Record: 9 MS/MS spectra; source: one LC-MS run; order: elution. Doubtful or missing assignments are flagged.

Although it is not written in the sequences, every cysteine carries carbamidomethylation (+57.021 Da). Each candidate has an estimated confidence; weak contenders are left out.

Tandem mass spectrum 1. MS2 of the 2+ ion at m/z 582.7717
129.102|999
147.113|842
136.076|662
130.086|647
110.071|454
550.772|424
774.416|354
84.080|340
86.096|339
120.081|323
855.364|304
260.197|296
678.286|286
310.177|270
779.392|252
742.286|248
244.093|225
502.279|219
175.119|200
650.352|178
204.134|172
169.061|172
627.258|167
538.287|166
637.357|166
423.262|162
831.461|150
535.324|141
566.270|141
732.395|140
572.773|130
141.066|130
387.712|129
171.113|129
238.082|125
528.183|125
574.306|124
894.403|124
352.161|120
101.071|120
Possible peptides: {"(+27.99)-GSAM(+15.99)HVDLYK": "70%", "GS(+27.99)AM(+15.99)HVDLYK": "15%"}
Ion assignments (top candidate):
y1-H2O+	129.10
y1+	147.11
immonium Y	136.08
y1-NH3+	130.09
immonium H	110.07
precursor-CH4SO++	550.77
y6+	774.42
immonium K-NH3	84.08
immonium L/I	86.10
b8+	855.36
b7-CH4SO+	678.29
y2+	310.18
b7+	742.29
b3+	244.09
b6+	627.26
y4+	538.29
y5+	637.36
y3+	423.26
y6++	387.71
b5+	528.18
internal-HVD	352.16

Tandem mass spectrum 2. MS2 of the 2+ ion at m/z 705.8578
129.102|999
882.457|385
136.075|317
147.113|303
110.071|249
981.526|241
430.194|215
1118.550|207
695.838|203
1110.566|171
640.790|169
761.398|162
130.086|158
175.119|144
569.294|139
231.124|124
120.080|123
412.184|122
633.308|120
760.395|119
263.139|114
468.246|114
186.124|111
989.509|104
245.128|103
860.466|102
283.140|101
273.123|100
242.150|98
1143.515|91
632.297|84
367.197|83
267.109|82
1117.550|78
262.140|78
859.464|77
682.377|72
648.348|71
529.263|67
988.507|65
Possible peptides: {"DGKEVGE(+14.02)ITTGYK": "90%"}
Precursor error: -2.0 ppm
Organism: Prevotella intermedia
Residues whose order the peaks leave open: G2-K3, G6-E7, G11-Y12
Ion assignments:
y1-H2O+	129.10
y8+	882.46
immonium Y	136.08
y1+	147.11
y9+	981.53
b4+	430.19
y10+	1110.57
y1-NH3+	130.09
y5+	569.29
b4-H2O+	412.18
y4+	468.25
b3-H2O+	283.14
y3+	367.20
y6+	682.38
y12++	648.35
b5+	529.26

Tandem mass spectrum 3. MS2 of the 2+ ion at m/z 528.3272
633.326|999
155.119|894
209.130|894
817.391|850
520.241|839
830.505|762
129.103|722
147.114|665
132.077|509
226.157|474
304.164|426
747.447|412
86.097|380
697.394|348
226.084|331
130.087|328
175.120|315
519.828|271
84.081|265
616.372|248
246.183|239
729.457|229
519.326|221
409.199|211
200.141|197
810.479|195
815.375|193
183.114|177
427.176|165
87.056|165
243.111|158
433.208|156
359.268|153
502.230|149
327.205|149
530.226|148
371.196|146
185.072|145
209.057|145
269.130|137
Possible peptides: {"(+26.02)-AKTLAGELVK": "70%"}
Ion assignments:
b2-NH3+	209.13
y8+	830.51
y1-H2O+	129.10
y1+	147.11
b2+	226.16
immonium L/I	86.10
b7+	697.39
y1-NH3+	130.09
precursor-H2O++ M+1	519.83
immonium K-NH3	84.08
y6+	616.37
y2+	246.18
y7+	729.46
precursor-H2O++	519.33
b8+	810.48
y3+	359.27
b3+	327.21
internal-LAGE	371.20

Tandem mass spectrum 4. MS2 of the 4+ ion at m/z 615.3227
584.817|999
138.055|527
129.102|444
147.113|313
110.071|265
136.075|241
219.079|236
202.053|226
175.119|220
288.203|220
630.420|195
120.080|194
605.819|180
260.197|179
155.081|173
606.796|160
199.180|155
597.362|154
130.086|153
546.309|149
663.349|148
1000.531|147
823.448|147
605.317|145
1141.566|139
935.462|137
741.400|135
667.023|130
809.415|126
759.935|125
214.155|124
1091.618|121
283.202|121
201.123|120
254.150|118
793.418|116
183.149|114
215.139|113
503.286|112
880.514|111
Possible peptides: {"AM(+15.99)QIIDN(+0.98)HLAKDPNSYSALVLK": "50%", "AM(+15.99)Q(+0.98)IIDNHLAKDPNSYSALVLK": "25%", "AM(+15.99)QIIDNHLAKDPNSYSALVLK isolated at M+1": "10%"}
Ion assignments (top candidate):
y1-H2O+	129.10
y1+	147.11
immonium H	110.07
immonium Y	136.08
b2+	219.08
y6+	630.42
y2+	260.20
b2-CH4SO+	155.08
y1-NH3+	130.09
y10++	546.31
y18+++	667.02
y14++	759.94
y10+	1091.62
y8+	880.51

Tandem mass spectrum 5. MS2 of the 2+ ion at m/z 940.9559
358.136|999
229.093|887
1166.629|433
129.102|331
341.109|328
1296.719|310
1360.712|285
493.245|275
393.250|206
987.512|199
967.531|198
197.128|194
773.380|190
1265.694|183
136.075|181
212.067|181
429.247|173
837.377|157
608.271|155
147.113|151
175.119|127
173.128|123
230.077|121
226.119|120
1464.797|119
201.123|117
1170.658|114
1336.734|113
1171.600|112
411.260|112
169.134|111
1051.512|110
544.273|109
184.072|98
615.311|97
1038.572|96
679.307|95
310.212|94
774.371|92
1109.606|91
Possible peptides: {"NNEYPVITISAAN(+0.98)AQM(+15.99)K": "95%"}
Precursor error: -0.7 ppm
Residues whose order the peaks leave open: P5-I7, T8-I9, S10-A11, A14-M16
Ion assignments:
b3+	358.14
b2+	229.09
y1-H2O+	129.10
b3-NH3+	341.11
y13-CH4SO+	1296.72
y13+	1360.71
y4+	493.25
y10-CH4SO+	987.51
internal-PV	197.13
y8-CH4SO+	773.38
immonium Y	136.08
b2-NH3+	212.07
y4-CH4SO+	429.25
y8+	837.38
y5+	608.27
y1+	147.11
internal-IS-CO	173.13
internal-IS	201.12
internal-PVIT	411.26
internal-PV-CO	169.13
y10+	1051.51
y5-CH4SO+	544.27
y6-CH4SO+	615.31
y6+	679.31
internal-PVI	310.21

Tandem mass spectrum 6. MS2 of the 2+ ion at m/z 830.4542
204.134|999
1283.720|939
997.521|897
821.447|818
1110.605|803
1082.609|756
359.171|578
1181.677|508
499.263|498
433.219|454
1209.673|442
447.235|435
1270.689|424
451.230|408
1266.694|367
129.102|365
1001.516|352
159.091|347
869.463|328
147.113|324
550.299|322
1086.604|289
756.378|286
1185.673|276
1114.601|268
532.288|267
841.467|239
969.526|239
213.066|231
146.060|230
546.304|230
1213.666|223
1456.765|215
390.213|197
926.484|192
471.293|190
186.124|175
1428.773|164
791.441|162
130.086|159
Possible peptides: {"INRDWAIGAIVGW(+3.99)GK": "60%"}
Ion assignments:
y2+	204.13
b9+	997.52
precursor-H2O++	821.45
b10+	1110.61
a10+	1082.61
a11+	1181.68
b4+	499.26
y4-H2O+	433.22
b11+	1209.67
y4+	451.23
b12+	1266.69
y1-H2O+	129.10
immonium W	159.09
b7+	869.46
y1+	147.11
y5+	550.30
b6+	756.38
a7+	841.47
a9+	969.53
b13+	1456.77
b8+	926.48
y2-H2O+	186.12
a13+	1428.77
y8+	791.44
y1-NH3+	130.09

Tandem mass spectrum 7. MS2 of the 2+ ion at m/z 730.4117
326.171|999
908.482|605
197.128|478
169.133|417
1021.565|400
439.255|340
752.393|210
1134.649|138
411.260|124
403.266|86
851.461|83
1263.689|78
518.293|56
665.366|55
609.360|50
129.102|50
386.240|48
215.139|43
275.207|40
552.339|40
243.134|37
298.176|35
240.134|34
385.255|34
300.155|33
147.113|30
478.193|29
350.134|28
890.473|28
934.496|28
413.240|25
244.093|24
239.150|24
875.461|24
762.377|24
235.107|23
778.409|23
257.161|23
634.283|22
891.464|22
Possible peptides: {"(+26.02)-GLEIIGVSFDQKK": "90%"}
Precursor error: +0.4 ppm
Residues whose order the peaks leave open: G1-L2
Ion assignments:
b3+	326.17
y8+	908.48
b2+	197.13
a2+	169.13
y9+	1021.57
b4+	439.26
y6+	752.39
y10+	1134.65
a4+	411.26
y3+	403.27
y7+	851.46
y11+	1263.69
y4+	518.29
y5+	665.37
b6+	609.36
y1-H2O+	129.10
y3-NH3+	386.24
internal-LE-CO	215.14
y2+	275.21
b5+	552.34
internal-LE	243.13
a3+	298.18
y3-H2O+	385.26
y1+	147.11
internal-SFDQ	478.19
internal-SFD	350.13
y8-H2O+	890.47
internal-EIIG	413.24
internal-DQ	244.09
internal-SF	235.11
internal-QK	257.16
y8-NH3+	891.46

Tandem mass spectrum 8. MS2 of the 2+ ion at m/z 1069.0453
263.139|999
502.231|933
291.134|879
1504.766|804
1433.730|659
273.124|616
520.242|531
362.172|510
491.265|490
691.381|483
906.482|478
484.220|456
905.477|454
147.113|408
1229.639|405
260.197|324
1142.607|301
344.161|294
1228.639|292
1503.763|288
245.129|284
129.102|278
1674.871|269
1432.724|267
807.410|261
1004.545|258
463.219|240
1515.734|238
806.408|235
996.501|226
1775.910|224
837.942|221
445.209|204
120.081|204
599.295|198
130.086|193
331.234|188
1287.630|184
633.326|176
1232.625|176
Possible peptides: {"(+43.01)-TFATGIAGFSHVVDSICAIK": "45%"}
Ion assignments:
y4+	491.27
y6+	691.38
y8+ M+1	906.48
y8+	905.48
y1+	147.11
y11+ M+1	1229.64
y2+	260.20
y11+	1228.64
y14+	1503.76
y1-H2O+	129.10
y13+	1432.72
y9+	1004.55
b15-H2O+	1515.73
y7+	806.41
immonium F	120.08
y1-NH3+	130.09
y3+	331.23

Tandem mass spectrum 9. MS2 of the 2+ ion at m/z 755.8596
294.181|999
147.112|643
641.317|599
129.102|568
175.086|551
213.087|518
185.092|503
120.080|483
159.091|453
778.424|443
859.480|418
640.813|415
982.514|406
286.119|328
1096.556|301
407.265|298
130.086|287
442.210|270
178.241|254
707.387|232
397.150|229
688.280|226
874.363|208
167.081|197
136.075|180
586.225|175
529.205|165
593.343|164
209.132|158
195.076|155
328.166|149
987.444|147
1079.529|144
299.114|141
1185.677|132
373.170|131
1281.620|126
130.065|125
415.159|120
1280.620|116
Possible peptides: {"(+42.01)-EGWNGFANWLFK": "85%"}
Precursor error: +0.4 ppm
Residues whose order the peaks leave open: E1-W3
Ion assignments:
y2+	294.18
y1+	147.11
y1-H2O+	129.10
immonium F	120.08
immonium W	159.09
y6+	778.42
y8+	982.51
y9+	1096.56
y3+	407.27
y1-NH3+	130.09
y5+	707.39
b3-H2O+	397.15
b5+	586.23
b4+	529.21
y4+	593.34
y9-NH3+	1079.53
b3+	415.16

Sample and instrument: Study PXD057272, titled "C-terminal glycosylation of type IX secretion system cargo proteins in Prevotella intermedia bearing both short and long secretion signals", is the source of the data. Sample from Prevotella intermedia ATCC 25611 = DSM 20706. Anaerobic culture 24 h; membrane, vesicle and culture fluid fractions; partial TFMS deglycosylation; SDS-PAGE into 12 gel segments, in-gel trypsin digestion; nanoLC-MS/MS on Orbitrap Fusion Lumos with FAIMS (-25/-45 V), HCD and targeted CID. Sample conditions: strain: ATCC 25611; medium: brain-heart infusion and tryptic soy broth with hemin, vitamin K and cysteine; time: 24 h growth. Proteolysis was carried out with trypsin. The instrument used was Orbitrap Fusion Lumos.